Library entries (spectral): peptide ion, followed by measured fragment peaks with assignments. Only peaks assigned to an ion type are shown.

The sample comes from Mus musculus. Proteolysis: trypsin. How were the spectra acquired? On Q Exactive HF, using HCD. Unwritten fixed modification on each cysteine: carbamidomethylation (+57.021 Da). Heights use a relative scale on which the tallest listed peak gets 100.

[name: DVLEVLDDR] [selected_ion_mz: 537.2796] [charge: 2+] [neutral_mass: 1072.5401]
158.093   12.86% y1-NH3
175.119   68.37% y1
187.108   100.00% a2
215.103   41.45% b2
290.146   65.09% y2
328.187   6.75% b3
405.174   7.44% y3
518.258   16.96% y4
617.326   46.35% y5
746.369   34.00% y6
859.454   26.39% y7
Match probability: 0.99

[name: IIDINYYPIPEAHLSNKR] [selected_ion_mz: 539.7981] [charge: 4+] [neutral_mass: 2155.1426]
110.072   14.21% H immonium
136.076   100.00% Y immonium
175.119   12.49% y1
199.181   9.44% a2
227.176   3.89% b2
298.140   7.24% int. PEA
342.203   7.65% b3
343.162   14.53% int. DIN
391.198   10.11% int. INY
456.245   4.09% int. IDIN
504.289   6.83% y4
506.226   7.20% int. DINY
526.286   12.83% y9++
617.374   8.94% y5
732.391   3.82% b6
754.434   10.10% y6
825.470   8.98% y7
1051.566   16.61% y9
Match probability: 0.90